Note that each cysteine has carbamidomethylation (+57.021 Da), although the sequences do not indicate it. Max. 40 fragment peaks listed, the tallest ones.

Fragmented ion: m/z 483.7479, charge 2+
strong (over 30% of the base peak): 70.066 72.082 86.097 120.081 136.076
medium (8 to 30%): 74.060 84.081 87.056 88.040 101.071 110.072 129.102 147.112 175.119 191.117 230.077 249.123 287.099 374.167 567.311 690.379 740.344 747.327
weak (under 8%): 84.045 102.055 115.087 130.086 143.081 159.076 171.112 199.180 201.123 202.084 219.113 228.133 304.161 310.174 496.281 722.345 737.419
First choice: NDGIASVYK - 0.99
Molecular formula: C42H67N11O15
Calculated monoisotopic mass: 965.4818 Da
Mass error: -0.6 ppm
Share of listed intensity explained: 55%
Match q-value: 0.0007
Measured neutral mass: 965.481 Da
Order not fixed by the main ion series: N1-D2, S6-V7
Annotated peaks: y1 = 147.112; y2 = 310.174; y4 = 496.281; y5 = 567.311; y7 = 737.419; b2 = 230.077; b3 = 287.099; y1-H2O = 129.102; y1-NH3 = 130.086; a1 = 87.056; a2 = 202.084; int AS = 159.076; int GI = 171.112; immonium V = 72.082; immonium K-NH3 = 84.081; immonium L/I = 86.097; immonium D = 88.040; immonium Y = 136.076

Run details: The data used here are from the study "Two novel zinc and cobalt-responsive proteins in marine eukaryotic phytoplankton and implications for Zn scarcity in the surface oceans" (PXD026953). The study asks how marine diatoms respond at the proteome level to scarce zinc and cobalt, and identifies two Zn/Co responsive proteins (ZCRP-A and ZCRP-B). In this dataset, Thalassiosira pseudonana cultures grown with added zinc (no cobalt) or with a range of added cobalt (no zinc) were analysed by label-free global proteomics. Proteins were digested with trypsin. What were the spectra measured on? Q Exactive.